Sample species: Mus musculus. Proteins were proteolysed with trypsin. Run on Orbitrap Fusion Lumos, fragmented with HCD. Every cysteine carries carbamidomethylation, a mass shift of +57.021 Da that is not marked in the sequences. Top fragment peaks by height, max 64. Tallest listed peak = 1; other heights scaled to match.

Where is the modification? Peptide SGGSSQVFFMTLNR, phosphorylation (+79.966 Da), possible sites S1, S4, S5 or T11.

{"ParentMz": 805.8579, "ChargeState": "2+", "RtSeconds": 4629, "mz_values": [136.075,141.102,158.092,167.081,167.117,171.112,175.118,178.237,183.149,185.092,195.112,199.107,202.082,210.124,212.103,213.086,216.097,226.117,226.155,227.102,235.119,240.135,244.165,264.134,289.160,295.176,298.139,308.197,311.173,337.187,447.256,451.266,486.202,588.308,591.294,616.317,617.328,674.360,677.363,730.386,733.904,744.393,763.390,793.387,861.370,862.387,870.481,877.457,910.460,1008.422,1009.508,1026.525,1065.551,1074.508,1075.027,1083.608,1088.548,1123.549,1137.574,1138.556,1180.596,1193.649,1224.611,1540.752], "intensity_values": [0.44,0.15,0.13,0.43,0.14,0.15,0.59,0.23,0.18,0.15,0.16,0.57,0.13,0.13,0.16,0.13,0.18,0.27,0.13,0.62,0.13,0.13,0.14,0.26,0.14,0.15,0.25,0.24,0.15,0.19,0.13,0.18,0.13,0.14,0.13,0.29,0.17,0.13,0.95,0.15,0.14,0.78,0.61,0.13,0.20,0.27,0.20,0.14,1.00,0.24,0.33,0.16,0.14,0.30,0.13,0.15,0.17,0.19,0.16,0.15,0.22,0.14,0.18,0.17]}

Take y6 at 861.370 and y7 at 1008.422: this evidence fits T11 and not S5. y6 at 861.370 and y7 at 1008.422: consistent with T11, not with S4. With the modification on T11 there is a fit to b3 at 202.082, y6 at 861.370 and y7 at 1008.422; with it on S1 there is not. The modification is on T11: SGGSSQVFFMT[Phospho]LNR.

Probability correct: 99%
Peak annotations: {"y1": 175.118, "y2": 289.160, "y6": 861.370, "y7": 1008.422, "b3": 202.082, "y1-NH3": 158.092, "y5-H3PO4": 616.317, "y6-H3PO4": 763.390, "y7-H3PO4": 910.460, "y9-H3PO4": 1137.574, "y10-H3PO4": 1224.611, "b6-H2O": 486.202}